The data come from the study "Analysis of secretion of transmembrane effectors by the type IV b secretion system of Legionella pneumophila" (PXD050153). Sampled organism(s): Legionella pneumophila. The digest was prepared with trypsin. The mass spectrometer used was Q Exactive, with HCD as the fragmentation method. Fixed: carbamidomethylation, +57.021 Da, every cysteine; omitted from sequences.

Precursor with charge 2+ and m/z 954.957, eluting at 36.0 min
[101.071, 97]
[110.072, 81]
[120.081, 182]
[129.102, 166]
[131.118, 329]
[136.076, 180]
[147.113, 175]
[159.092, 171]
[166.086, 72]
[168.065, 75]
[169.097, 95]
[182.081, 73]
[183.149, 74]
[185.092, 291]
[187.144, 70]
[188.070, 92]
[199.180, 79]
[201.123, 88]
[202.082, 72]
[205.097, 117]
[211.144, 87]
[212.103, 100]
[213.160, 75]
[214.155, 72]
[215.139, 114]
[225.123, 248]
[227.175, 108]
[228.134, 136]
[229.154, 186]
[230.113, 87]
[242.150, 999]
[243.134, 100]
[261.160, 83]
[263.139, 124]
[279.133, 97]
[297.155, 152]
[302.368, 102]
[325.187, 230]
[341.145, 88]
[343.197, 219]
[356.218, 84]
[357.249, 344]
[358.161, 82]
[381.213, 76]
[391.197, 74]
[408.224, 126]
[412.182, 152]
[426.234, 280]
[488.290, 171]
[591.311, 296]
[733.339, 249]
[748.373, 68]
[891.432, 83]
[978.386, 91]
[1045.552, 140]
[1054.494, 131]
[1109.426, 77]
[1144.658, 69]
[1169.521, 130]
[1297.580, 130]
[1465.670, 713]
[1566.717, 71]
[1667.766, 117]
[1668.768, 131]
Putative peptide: LQTTPAQDYE[+14.0157]MEMPIK
P(correct): 0.85
Other possibilities: another sequence or form [0.15]
PTMs: methylation on E10; Elemental formula: C83H133N19O28S2; Monoisotopic mass: 1907.9009 Da; Share of listed intensity explained: 58%; Backbone bonds with an ion: 11 of 15; Protein match: YdgA family protein (I8Y58_002557, A0AAN5R617); Neutral mass: 1907.899 Da; Order taken from the database: L1-Q2, P5-A6, M11-E12, P14-I15
Peak identities: 101.071 immonium Q; 129.102 y1-H2O; 136.076 immonium Y; 147.113 y1; 169.097 int(PA); 183.149 int(PI-CO); 211.144 int(PI); 212.103 int(QT-H2O); 214.155 a2; 225.123 b2-NH3; 230.113 int(QT); 242.150 b2; 297.155 int(PAQ); 325.187 b3-H2O; 343.197 b3; 357.249 y3; 412.182 int(PAQD); 426.234 b4-H2O; 488.290 y4; 733.339 y12 2+; 748.373 y6; 891.432 y7; 1054.494 y8; 1169.521 y9; 1297.580 y10; 1465.670 y12; 1566.717 y13; 1667.766 y14; 1668.768 y14 13C